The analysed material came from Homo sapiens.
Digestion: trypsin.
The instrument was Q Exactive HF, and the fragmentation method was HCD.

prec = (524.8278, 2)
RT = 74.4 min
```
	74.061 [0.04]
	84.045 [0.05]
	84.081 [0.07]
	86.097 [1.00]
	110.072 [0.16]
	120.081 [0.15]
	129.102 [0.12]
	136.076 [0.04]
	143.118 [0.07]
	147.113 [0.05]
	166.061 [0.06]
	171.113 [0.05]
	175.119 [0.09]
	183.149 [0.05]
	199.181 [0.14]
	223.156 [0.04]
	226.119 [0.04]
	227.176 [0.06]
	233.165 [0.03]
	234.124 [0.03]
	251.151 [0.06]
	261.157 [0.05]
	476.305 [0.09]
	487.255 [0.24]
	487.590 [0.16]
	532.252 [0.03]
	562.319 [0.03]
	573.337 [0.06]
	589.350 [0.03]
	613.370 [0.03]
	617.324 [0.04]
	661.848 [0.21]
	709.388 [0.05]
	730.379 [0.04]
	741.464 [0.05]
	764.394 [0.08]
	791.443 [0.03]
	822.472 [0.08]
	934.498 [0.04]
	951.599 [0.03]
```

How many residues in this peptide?
Residue count: 9.

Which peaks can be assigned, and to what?
| m/z | ion |
|---|---|
| 74.061 | immonium T |
| 84.045 | immonium Q-NH3 |
| 84.081 | immonium K-NH3 |
| 86.097 | immonium L/I |
| 120.081 | immonium F |
| 129.102 | y1-H2O |
| 147.113 | y1 |
| 199.181 | a2 |
| 227.176 | b2 |
| 562.319 | y5 |
| 709.388 | y6 |
| 822.472 | y7 |

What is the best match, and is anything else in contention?
LIIFTQSVK, very strong

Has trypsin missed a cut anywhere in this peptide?
None.

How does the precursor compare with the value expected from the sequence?
A theoretical m/z of 524.8237 puts the error at +7.8 ppm.